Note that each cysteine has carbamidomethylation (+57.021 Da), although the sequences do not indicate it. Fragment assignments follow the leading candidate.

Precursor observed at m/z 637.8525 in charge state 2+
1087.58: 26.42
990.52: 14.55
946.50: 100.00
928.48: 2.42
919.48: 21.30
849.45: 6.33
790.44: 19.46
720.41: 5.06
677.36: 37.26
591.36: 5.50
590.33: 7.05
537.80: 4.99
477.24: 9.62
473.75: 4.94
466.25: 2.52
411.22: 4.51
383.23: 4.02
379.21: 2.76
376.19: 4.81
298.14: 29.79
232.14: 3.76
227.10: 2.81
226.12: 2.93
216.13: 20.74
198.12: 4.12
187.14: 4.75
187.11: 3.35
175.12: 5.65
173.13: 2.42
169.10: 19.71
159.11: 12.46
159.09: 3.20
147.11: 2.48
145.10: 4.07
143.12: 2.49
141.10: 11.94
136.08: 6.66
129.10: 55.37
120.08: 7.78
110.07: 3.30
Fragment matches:
120.08	F immonium
173.13	a2
175.12	y1
232.14	y2
379.21	y3
473.75	y8^2+
537.80	y9^2+
591.36	y5
720.41	y6
849.45	y7
928.48	y8-H2O
946.50	y8
Candidate sequences:
- LSKPEELVFGR, probability 90%
PTMs: none | Calculated mass: 1273.7030 Da | Mass error: -9.9 ppm | Share of listed intensity explained: 31% | Backbone bonds with an ion: 8 of 10 | From protein: Branched-chain-amino-acid aminotransferase (BJF96_g2961, A0A2J8DJJ2) | Location: 65-75 | Species: Verticillium dahliae | Neutral mass: 1273.690 Da

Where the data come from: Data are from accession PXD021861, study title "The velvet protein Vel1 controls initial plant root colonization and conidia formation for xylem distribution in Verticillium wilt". Sample organism: Verticillium dahliae JR2. Experimental condition: strain: JR2; material: mycelium; medium: potato dextrose medium; time: 72 h growth; extract: GFP-Trap affinity pull-down. Proteolytic enzyme: trypsin. Instrument for these spectra: Q Exactive HF. The peak lists were processed by MaxQuant, which moves fragments of known charge to their 1+ m/z.